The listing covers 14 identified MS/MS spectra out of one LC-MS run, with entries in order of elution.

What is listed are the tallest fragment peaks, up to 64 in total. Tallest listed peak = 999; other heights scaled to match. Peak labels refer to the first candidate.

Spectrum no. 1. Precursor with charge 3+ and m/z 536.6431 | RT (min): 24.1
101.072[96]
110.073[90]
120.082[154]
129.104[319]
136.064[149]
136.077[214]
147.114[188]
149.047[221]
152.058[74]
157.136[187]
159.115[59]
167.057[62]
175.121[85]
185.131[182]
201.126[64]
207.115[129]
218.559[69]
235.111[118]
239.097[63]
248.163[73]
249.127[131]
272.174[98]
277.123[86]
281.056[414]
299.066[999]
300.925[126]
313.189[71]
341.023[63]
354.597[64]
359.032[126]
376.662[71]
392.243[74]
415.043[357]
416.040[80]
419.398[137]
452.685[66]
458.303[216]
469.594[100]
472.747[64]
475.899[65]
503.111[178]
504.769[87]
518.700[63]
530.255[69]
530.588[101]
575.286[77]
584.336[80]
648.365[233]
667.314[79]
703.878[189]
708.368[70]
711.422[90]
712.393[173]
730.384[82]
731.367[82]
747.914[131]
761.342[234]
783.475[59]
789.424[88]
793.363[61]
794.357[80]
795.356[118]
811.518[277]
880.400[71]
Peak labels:
147.114,y1 +K
248.163,y2 +T
458.303,y4 +PL
811.518,y7 +PQK
584.336,y10(2+) +NNQ
648.365,y12(2+) +GA
712.393,y13(2+) +Q
747.914,y14(2+) +A
185.131,b2 +IA
313.189,b3 +Q
129.104,y1-18
703.878,y13-17(2+)
157.136,a2
101.072,Q immonium
Candidates, best first:
1) IAQGANNQPQKPLTK, secure, 99%
Molecular formula: C69H118N22O22
Matched intensity: 28%
Order not shown by the fragments: G4-A5, N6-Q8, P9-K11, P12-L13

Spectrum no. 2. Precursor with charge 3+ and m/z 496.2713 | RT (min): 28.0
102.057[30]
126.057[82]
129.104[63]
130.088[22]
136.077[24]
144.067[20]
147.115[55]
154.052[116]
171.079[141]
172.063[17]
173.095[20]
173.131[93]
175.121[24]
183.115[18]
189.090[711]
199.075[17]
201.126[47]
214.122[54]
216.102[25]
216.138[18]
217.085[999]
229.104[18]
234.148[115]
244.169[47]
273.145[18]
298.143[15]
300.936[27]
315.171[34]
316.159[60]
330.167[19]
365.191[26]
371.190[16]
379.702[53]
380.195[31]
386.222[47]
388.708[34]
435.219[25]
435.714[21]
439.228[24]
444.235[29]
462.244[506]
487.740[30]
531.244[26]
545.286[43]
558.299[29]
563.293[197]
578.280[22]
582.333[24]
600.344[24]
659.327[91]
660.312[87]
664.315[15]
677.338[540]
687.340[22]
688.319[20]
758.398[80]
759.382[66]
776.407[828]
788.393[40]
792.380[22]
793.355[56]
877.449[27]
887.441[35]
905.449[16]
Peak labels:
147.115,y1 +K
244.169,y2 +P
558.299,y5 +DAQ
687.340,y6 +E
788.393,y7 +T
444.235,y8(2+) +V
600.344,b6
129.104,y1-18
130.088,y1-17
435.714,y8-17(2+)
582.333,b6-18
102.057,a1
Candidates, best first:
1) EKTAAVVTEDAQPK, probable, 90%
Molecular formula: C63H107N17O24
Matched intensity: 7%
Protein match: PTS system mannose-specific EIIAB component (CKN69_02930, A0A2R8A4Z0)
Order not shown by the fragments: E1-V6, D10-Q12

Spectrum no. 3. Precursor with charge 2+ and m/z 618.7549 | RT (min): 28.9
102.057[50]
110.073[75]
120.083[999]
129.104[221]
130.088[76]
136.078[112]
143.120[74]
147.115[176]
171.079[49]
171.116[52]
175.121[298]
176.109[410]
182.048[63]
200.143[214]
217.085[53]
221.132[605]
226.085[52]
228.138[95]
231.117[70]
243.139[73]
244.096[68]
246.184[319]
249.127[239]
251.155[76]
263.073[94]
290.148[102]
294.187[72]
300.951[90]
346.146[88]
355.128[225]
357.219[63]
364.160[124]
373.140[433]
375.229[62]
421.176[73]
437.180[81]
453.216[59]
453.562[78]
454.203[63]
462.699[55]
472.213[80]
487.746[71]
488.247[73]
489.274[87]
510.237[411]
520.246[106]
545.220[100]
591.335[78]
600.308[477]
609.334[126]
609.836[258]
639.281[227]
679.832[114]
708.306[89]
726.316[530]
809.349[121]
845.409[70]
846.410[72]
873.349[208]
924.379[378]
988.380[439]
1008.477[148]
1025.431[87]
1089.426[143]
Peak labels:
175.121,y1 +R
290.148,y2 +D
453.216,y3 +Y
510.237,y4 +G
639.281,y5 +E
726.316,y6 +S
873.349,y7 +M(+15.99)
437.180,y7(2+)
988.380,y8 +D
1089.426,y9 +T
545.220,y9(2+)
249.127,b2 +FT
364.160,b3 +D
708.306,y6-18
809.349,y7-64
924.379,y8-64
1025.431,y9-64
231.117,b2-18
346.146,b3-18
221.132,a2
217.085,internal TD
263.073,internal DM(+15.99)
102.057,E immonium
120.083,F immonium
136.078,Y immonium
Candidates, best first:
1) FTDM(+15.99)SEGYDR, secure, 99%
Molecular formula: C51H73N13O21S
Matched intensity: 53%
Order not shown by the fragments: none

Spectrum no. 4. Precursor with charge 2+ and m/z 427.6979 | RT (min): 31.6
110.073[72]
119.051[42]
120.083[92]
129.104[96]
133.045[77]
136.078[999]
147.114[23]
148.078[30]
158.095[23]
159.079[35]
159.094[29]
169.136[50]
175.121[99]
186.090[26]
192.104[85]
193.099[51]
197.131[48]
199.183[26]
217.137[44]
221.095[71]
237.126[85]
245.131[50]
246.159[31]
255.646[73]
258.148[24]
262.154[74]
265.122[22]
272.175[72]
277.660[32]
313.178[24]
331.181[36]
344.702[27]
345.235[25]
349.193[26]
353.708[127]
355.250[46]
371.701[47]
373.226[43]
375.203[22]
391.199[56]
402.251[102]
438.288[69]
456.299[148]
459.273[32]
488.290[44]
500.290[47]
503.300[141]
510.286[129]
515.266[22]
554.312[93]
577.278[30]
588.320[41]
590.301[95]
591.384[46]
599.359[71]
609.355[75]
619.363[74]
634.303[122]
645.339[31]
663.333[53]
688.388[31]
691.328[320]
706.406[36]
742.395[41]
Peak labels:
175.121,y1 +R
262.154,y2 +S
391.199,y3 +E
577.278,y4 +W
634.303,y5 +G
691.328,y6 +G
221.095,b2 +YG
158.095,y1-17
193.099,a2
136.078,Y immonium
159.094,W immonium
Candidates, best first:
1) YGGWESR, secure, 99%
Molecular formula: C38H51N11O12
Matched intensity: 39%
Order not shown by the fragments: none
Probably mixed in: RVVTYC(+57.02)TGGIR (3+), giving b3 355.250, y4 402.251, b4 456.299, y5 503.300, b5 619.363, y6 663.333

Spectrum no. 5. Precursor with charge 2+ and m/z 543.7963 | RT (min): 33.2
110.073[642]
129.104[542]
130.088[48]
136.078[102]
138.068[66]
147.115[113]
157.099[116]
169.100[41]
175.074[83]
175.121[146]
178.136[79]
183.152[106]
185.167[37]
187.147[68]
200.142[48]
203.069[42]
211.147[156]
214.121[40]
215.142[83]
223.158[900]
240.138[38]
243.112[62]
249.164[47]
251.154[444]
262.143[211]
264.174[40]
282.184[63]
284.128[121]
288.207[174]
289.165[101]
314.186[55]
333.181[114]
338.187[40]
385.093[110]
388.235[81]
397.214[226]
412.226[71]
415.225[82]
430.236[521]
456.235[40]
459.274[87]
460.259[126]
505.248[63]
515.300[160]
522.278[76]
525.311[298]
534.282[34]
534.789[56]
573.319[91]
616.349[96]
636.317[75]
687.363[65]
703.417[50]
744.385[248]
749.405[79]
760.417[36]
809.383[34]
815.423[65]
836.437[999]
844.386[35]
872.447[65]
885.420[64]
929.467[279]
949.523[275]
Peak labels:
175.121,y1 +R
522.278,y4 +PSY
636.317,y5 +N
836.437,y7 +SI
949.523,y8 +I
251.154,b2 +HI
338.187,b3 +S
749.405,b7
505.248,y4-17
223.158,a2
534.789,p-18(2+)
412.226,internal SINP
110.073,H immonium
136.078,Y immonium
Candidates, best first:
1) HISINPSYR, secure, 99%
Molecular formula: C48H75N15O14
Matched intensity: 42%
Order not shown by the fragments: P6-S7

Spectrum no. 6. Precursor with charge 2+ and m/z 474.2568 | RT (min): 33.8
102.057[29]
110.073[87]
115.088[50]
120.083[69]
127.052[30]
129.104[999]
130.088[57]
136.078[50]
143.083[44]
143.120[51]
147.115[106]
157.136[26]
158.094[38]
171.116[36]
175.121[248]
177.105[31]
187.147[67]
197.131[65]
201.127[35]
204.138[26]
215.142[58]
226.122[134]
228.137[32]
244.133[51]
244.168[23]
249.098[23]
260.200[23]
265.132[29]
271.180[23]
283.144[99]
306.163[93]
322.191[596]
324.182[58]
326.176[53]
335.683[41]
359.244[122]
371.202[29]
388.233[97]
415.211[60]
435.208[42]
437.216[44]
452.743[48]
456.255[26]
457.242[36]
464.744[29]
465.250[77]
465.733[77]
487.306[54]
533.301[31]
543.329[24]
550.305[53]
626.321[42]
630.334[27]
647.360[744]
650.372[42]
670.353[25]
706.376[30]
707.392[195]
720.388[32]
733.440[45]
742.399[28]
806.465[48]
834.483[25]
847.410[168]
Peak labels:
175.121,y1 +R
322.191,y2 +F
437.216,y3 +D
550.305,y4 +L
647.360,y5 +P
324.182,y5(2+)
388.233,y6(2+) +K
626.321,b6
158.094,y1-17
630.334,y5-17
283.144,b3-18
465.250,p-18(2+)
326.176,internal PLD
120.083,F immonium
Candidates, best first:
1) GDKPLDFR, secure, 99%
Molecular formula: C42H66N12O13
Matched intensity: 39%
Protein match: Tyrosine recombinase XerC (xerC, A0A5F0MRT4)
Order not shown by the fragments: G1-D2
Probably mixed in: AAVGYVVNR (2+), giving b2 143.083, y4 487.306, y5 650.372, y6 707.392, y7 806.465

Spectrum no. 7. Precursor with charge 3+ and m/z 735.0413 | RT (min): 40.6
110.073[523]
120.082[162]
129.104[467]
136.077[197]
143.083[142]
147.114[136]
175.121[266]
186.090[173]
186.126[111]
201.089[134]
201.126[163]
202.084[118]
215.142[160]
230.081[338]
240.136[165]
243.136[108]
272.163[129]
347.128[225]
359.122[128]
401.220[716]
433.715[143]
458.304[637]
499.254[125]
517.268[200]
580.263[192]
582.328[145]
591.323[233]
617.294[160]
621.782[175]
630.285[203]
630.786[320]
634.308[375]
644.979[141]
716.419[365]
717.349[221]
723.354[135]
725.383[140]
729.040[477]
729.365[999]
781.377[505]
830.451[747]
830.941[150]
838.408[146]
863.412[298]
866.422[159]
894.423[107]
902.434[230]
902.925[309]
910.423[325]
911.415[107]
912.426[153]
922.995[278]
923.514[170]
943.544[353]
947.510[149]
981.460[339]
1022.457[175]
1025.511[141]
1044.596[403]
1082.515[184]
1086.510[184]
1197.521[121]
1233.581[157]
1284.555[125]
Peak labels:
175.121,y1 +R
716.419,y8
830.451,y9 +N
943.544,y10 +L
1044.596,y11 +T
591.323,y12(2+) +H
922.995,y18(2+)
230.081,b2 +ND
359.122,b3 +E
1022.457,b9
580.263,b10(2+) +H
630.786,b11(2+) +T
582.328,y12-18(2+)
621.782,b11-18(2+)
202.084,a2
729.040,p-18(3+)
729.365,p-17(3+)
186.126,internal GK
215.142,internal TL
110.073,H immonium
136.077,Y immonium
Candidates, best first:
1) NDEGKTDYVHTLNGSGLAVGR, probable, 90%
Molecular formula: C92H147N29O34
Matched intensity: 42%
Protein match: Serine--tRNA ligase (serS, A0AAW8RA39)
Order not shown by the fragments: N1-D2, G4-V9, G14-G20
Probably mixed in: AAEKENGATVFGYHVNDPER (3+), giving b2 143.083, y3 401.220, y7 866.422, y9 1086.510, y10 1233.581

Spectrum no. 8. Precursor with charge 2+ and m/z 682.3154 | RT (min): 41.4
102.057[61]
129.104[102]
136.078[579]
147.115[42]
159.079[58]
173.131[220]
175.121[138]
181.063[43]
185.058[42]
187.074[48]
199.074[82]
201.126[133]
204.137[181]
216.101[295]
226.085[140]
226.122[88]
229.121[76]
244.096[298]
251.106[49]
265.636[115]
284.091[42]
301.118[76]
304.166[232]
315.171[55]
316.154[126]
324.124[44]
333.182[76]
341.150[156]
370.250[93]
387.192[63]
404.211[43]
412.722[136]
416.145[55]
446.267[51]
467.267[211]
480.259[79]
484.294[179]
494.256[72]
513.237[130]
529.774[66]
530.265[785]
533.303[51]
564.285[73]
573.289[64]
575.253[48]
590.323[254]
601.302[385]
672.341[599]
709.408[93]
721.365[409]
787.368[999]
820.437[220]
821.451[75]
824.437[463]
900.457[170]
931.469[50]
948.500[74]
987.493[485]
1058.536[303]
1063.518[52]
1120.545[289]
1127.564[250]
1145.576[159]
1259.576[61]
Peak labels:
147.115,y1 +K
204.137,y2 +G
333.182,y3 +E
446.267,y4 +L
533.303,y5 +S
590.323,y6 +G
721.365,y7 +M
820.437,y8 +V
948.500,y9 +Q
1063.518,y10 +D
1120.545,y11 +G
244.096,b2 +NE
301.118,b3 +G
416.145,b4 +D
129.104,y1-18
315.171,y3-18
316.154,y3-17
931.469,y9-17
226.085,b2-18
284.091,b3-17
216.101,a2
387.192,internal GSLE
102.057,E immonium
Candidates, best first:
1) NEGDQVMGSLEGK, probable, 90%
Molecular formula: C54H90N16O23S
Matched intensity: 27%
Protein match: GMP synthase [glutamine-hydrolyzing] (guaA, A0A5F0MV55)
Order not shown by the fragments: N1-E2

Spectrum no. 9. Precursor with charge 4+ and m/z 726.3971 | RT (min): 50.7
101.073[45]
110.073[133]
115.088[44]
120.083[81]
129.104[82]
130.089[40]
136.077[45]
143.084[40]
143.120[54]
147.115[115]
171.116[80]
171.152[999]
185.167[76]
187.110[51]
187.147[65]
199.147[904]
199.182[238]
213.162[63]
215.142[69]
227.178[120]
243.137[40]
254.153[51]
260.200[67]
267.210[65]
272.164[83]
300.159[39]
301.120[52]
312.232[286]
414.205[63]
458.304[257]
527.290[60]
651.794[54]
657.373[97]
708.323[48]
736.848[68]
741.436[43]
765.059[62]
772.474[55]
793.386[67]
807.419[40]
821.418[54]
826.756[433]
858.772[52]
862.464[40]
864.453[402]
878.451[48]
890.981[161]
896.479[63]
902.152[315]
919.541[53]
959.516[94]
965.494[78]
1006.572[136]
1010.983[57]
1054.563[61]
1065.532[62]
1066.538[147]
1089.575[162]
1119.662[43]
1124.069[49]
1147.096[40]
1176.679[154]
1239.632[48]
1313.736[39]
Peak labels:
147.115,y1 +K
260.200,y2 +I
458.304,y4 +PT
772.474,y7 +SVQ
919.541,y8 +F
1006.572,y9 +S
1119.662,y10 +L
1176.679,y11 +G
1313.736,y12 +H
657.373,y12(2+)
862.464,y16(2+)
890.981,y17(2+) +G
959.516,y18(2+) +H
1089.575,y20(2+) +PY
1147.096,y21(2+) +D
765.059,y21(3+)
1239.632,y23(2+) +GQ
826.756,y23(3+)
864.453,y24(3+) +L
902.152,y25(3+) +I
199.147,b2 +VV
312.232,b3 +I
129.104,y1-18
130.089,y1-17
171.152,a2
143.120,internal LG-28
171.116,internal LG
185.167,internal VI-28
187.110,internal SV
187.147,internal TI-28
199.182,internal IL-28
213.162,internal VI
215.142,internal TI
227.178,internal IL
301.120,internal GQD
414.205,internal LGQD
101.073,Q immonium
110.073,H immonium
120.083,F immonium
136.077,Y immonium
Candidates, best first:
1) VVILGQDPYHGPNQAHGLSFSVQPTIK, secure, 99%
Molecular formula: C132H204N36O38
Matched intensity: 82%
Protein match: Uracil-DNA glycosylase (ung, A0AAW8R5V3)
Order not shown by the fragments: G5-Q6, P8-Y9, P12-A15, S21-Q23, P24-T25

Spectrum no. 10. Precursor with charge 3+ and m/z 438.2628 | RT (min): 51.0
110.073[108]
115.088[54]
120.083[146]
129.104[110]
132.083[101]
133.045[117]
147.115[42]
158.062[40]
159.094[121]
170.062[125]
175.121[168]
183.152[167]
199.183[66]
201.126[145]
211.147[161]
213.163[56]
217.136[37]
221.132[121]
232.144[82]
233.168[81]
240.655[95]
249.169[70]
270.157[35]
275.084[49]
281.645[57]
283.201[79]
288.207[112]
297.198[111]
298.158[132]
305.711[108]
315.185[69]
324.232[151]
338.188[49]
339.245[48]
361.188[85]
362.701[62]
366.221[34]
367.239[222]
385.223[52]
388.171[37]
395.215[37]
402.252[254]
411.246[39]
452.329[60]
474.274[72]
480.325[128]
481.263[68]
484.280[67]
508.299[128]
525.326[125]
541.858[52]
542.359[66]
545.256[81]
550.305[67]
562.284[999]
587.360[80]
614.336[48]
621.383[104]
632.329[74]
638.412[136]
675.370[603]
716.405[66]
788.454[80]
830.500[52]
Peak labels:
175.121,y1 +R
288.207,y2 +L
402.252,y3 +N
562.284,y4 +C(+57.02)
281.645,y4(2+)
675.370,y5 +L
338.188,y5(2+)
788.454,y6 +I
315.185,b2 +WK
525.326,b4 +PI
638.412,b5 +I
385.223,y3-17
545.256,y4-17
298.158,b2-17
395.215,b3-17
508.299,b4-17
621.383,b5-17
183.152,internal PI-28
211.147,internal PI
275.084,internal C(+57.02)N
324.232,internal PII
339.245,internal KPI
388.171,internal LC(+57.02)N
452.329,internal KPII
133.045,C(cam) immonium
159.094,W immonium
Candidates, best first:
1) WKPIILC(+57.02)NLR, secure, 99%
Molecular formula: C61H101N17O13S
Matched intensity: 57%
Order not shown by the fragments: W1-K2, P3-I4
Probably mixed in: PFVHIELIEGR (3+), giving y2 232.144, y3 361.188, y4 474.274, b4 481.263, y5 587.360, y6 716.405

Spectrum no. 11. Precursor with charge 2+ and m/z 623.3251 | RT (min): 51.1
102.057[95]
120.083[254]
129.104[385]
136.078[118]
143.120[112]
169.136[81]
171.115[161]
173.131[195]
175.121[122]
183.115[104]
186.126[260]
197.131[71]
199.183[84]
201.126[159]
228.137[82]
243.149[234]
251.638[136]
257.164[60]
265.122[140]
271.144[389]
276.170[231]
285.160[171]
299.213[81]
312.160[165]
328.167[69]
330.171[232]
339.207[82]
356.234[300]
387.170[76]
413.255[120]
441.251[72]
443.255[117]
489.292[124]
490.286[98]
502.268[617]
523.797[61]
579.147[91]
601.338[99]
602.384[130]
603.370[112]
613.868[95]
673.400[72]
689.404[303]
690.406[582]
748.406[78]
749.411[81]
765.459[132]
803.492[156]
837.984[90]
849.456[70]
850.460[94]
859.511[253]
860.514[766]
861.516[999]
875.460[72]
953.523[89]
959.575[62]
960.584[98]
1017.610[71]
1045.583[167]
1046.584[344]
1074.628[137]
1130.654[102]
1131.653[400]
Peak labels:
602.384,y6
765.459,y7 +Y
953.523,y9 +GM
201.126,y2-17
102.057,a1
265.122,a2
136.078,Y immonium
Candidates, best first:
1) EYGMYLTLGAK, probable, 90%
Molecular formula: C57H88N12O17S
Matched intensity: 7%
Protein match: ABC transporter permease (CKN69_11395, A0A2R8A0Z6)
Order not shown by the fragments: E1-Y2, G3-M4, L6-K11

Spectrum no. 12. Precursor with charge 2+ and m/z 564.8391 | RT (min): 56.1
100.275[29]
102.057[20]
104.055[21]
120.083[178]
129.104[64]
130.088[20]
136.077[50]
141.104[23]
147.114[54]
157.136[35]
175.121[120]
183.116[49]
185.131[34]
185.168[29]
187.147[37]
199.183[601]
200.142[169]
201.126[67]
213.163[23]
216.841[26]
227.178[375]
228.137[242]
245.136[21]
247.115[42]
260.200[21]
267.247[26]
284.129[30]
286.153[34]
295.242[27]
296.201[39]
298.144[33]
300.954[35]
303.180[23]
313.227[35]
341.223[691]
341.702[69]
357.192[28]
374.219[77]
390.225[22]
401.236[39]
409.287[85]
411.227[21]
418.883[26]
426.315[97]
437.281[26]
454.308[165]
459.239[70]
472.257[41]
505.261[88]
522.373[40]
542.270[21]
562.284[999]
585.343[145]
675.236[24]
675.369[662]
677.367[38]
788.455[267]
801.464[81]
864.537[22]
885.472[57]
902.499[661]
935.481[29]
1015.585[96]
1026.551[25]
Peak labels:
175.121,y1 +R
303.180,y2 +Q
374.219,y3 +A
505.261,y4 +M
562.284,y5 +G
675.369,y6 +L
788.455,y7 +L
902.499,y8 +N
1015.585,y9 +L
227.178,b2 +IL
341.223,b3 +N
454.308,b4 +L
286.153,y2-17
357.192,y3-17
885.472,y8-17
437.281,b4-17
199.183,a2
313.227,a3
426.315,a4
200.142,internal LN-28
228.137,internal LN
104.055,M immonium
Candidates, best first:
1) ILNLLGMAQR, secure, 99%
Molecular formula: C49H89N15O13S
Matched intensity: 75%
Order not shown by the fragments: none

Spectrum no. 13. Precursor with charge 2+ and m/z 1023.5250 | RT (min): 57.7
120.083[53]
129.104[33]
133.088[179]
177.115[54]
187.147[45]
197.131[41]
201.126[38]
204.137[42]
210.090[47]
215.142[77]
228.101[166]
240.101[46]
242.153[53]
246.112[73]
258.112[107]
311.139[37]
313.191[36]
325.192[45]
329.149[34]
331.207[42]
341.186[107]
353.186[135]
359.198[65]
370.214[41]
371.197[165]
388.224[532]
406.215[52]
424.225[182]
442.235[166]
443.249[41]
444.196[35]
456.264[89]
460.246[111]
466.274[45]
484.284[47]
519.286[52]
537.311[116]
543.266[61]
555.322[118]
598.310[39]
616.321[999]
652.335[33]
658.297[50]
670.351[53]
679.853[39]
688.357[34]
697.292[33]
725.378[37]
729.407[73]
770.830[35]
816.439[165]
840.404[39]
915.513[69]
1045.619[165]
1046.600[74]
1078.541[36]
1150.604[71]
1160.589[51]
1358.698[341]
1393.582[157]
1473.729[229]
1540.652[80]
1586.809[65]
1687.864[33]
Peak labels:
204.137,y2 +GK
388.224,y4 +PS
616.321,y6 +PM
729.407,y7 +I
816.439,y8 +S
915.513,y9 +V
1160.589,y11 +NM
1358.698,y13 +PT
679.853,y13(2+)
1473.729,y14 +D
1586.809,y15 +I
1687.864,y16 +T
246.112,b3 +GST
359.198,b4 +L
460.246,b5 +T
688.357,b7 +ID
129.104,y1-18
370.214,y4-18
371.197,y4-17
598.310,y6-18
228.101,b3-18
341.186,b4-18
442.235,b5-18
555.322,b6-18
670.351,b7-18
187.147,internal TL-28
197.131,internal TL-18
201.126,internal SI
215.142,internal TL
444.196,internal PTNM
543.266,internal PTNMV
Candidates, best first:
1) GSTLTIDPTNMVSIPMPSGK, probable, 90%
Molecular formula: C87H148N22O30S2
Matched intensity: 64%
Protein match: UDP-N-acetylglucosamine 1-carboxyvinyltransferase (murA, A0AAW8RAK4)
Order not shown by the fragments: G1-T3, P8-T9, N10-M11, P15-M16, P17-S18, G19-K20

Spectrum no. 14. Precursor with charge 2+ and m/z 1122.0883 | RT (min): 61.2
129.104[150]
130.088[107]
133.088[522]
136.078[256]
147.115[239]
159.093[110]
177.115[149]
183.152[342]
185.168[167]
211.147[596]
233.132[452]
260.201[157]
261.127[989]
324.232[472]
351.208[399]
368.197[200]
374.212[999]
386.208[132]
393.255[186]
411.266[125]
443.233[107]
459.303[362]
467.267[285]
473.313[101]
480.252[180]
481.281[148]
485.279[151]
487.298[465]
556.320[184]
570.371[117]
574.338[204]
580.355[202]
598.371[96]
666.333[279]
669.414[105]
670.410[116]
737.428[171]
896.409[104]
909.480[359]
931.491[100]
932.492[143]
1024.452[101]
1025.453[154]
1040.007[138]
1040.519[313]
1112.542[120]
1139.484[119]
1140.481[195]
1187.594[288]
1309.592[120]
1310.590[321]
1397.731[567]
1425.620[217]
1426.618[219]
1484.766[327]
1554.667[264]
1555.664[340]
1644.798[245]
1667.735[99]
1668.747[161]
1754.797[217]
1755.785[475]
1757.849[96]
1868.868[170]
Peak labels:
147.115,y1 +K
260.201,y2 +L
473.313,y4 +NV
737.428,y6 +YT
909.480,y8 +GD
1040.519,y9 +M
1187.594,y10 +F
1397.731,y12 +PI
1484.766,y13 +S
1644.798,y14 +C(+57.02)
485.279,b6
129.104,y1-18
130.088,y1-17
467.267,b6-18
580.355,b7-18
185.168,a2
136.078,Y immonium
Candidates, best first:
1) VLGGGTLC(+57.02)SPIFMGDYTNVLK via the M+1 peak, probable, 90%
Molecular formula: C100H160N24O30S2
Matched intensity: 26%
Order not shown by the fragments: V1-T6, P10-I11, G14-D15, Y16-T17, N18-V19
Probably mixed in: YPIISIEDGLDENDWEGFK (2+), giving b2 261.127, y3 351.208, b3 374.212, y4 480.252, b4 487.298, y5 666.333, b8 931.491, y8 1024.452, y9 1139.484, y11 1309.592

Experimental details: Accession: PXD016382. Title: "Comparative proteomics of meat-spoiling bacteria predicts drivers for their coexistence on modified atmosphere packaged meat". The sample: material: bacterial cells; medium: meat simulation medium; time: exponential growth phase. The protease used was trypsin. Fragmentation was carried out by HCD, with Q Exactive HF-X as the instrument.